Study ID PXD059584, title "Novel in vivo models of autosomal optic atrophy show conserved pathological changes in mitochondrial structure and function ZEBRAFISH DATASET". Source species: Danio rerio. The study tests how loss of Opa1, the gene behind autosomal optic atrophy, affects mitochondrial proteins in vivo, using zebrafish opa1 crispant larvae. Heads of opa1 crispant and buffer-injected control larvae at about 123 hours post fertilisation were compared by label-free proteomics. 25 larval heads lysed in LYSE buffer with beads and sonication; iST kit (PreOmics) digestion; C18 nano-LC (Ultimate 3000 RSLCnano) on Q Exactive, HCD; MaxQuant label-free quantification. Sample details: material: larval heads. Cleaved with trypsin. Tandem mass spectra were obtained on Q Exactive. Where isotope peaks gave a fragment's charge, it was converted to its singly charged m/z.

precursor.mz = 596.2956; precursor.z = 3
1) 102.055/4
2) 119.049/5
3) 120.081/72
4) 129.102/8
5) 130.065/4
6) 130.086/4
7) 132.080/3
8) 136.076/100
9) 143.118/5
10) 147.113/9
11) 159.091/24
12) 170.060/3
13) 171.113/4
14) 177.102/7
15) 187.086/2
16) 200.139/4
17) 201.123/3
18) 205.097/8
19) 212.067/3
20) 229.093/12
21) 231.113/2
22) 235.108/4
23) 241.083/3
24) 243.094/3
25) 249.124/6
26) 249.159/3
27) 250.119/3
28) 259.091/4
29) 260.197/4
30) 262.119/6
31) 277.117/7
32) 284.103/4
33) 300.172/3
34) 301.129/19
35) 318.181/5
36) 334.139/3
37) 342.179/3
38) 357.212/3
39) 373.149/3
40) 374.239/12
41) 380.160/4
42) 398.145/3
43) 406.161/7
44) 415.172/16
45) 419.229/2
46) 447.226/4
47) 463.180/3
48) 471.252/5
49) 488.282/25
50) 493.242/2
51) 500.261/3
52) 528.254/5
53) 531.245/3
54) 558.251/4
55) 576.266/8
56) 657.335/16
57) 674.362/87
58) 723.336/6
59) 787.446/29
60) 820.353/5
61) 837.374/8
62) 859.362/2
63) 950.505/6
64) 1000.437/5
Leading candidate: LGFEEFNYLWNNIK - firm
Chemical formula: C86H119N19O23
Calculated monoisotopic mass: 1785.8726 Da
Mass error: -4.3 ppm
Explained intensity: 90%
Cleavages seen: 12 of 13
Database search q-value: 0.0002
Source protein: Calpain small subunit 1b isoform X1 (capns1b, B3DFQ1)
Position in protein: 104-117
Observed mass: 1785.865 Da
Peaks accounted for: 102.06 (immonium E); 120.08 (immonium F); 129.10 (y1-18); 130.09 (y1-17); 136.08 (immonium Y); 143.12 (a2); 147.11 (y1); 159.09 (immonium W); 171.11 (b2); 177.10 (int. GF-28); 205.10 (int. GF); 229.09 (int. NN); 241.08 (int. EE-18); 249.12 (int. FE-28); 259.09 (int. EE); 260.20 (y2); 262.12 (int. FN); 277.12 (int. FE); 300.17 (b3-18); 301.13 (int. WN); 318.18 (b3); 334.14 (int. GFE); 342.18 (int. NNI); 357.21 (y3-17); 374.24 (y3); 406.16 (int. FEE); 415.17 (int. WNN); 419.23 (a4); 447.23 (b4); 463.18 (int. GFEE); 471.25 (y4-17); 488.28 (y4); 528.25 (int. LWNN); 558.25 (b5-18); 576.27 (b5); 657.34 (y5-17); 674.36 (y5); 723.34 (b6); 787.45 (y6); 820.35 (b7-17); 837.37 (b7); 950.51 (y7); 1000.44 (b8)